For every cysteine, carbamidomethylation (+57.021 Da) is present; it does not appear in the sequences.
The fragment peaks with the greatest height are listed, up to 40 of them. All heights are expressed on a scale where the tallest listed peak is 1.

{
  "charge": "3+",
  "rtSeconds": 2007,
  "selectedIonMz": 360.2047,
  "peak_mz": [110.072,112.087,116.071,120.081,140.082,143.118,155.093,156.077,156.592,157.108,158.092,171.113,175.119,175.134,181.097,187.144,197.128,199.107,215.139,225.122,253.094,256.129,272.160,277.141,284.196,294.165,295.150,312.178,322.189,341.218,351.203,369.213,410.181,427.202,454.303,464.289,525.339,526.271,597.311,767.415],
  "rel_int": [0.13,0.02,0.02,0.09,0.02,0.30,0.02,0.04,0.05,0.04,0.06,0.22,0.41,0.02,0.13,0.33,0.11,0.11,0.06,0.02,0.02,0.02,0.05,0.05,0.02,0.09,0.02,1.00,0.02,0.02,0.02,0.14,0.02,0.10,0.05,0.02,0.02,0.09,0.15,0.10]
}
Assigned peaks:
312.178	y2
175.119	y1
187.144	int. TI-CO
171.113	a2
597.311	y5
369.213	b4
110.072	immonium H
181.097	b2-H2O
199.107	b2
197.128	int. TI-H2O
767.415	b8
427.202	y3
294.165	y2-H2O
526.271	y4
215.139	int. TI
158.092	y1-NH3
272.160	int. TIG
156.592	y2^2+
157.108	y1-H2O
253.094	int. DH
295.150	y2-NH3
341.218	a4
284.196	a3
410.181	y3-NH3
112.087	immonium R-NH3
351.203	b4-H2O
464.289	b5-H2O
Rank 1: PTIGIAVDHR
Confidence: high, 99%
Formula: C47H79N15O14; Monoisotopic mass: 1077.5931 Da; Mass error: -0.8 ppm; Matched intensity: 84%; Specificity: one end was not made by the enzyme; Order taken from the database: P1-T2, I3-G4

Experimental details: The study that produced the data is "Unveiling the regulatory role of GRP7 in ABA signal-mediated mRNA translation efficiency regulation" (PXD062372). The origin of the sample is Arabidopsis thaliana. The sample: material: seedlings, 3 days old; strain: Col-0; genotype: pACTIN2::FLAG-eL18y transgenic; extract: anti-FLAG immunoprecipitate; method: in-gel digest, nanoLC-MS/MS Q Exactive. Cleavage enzyme: trypsin. Fragmented using HCD.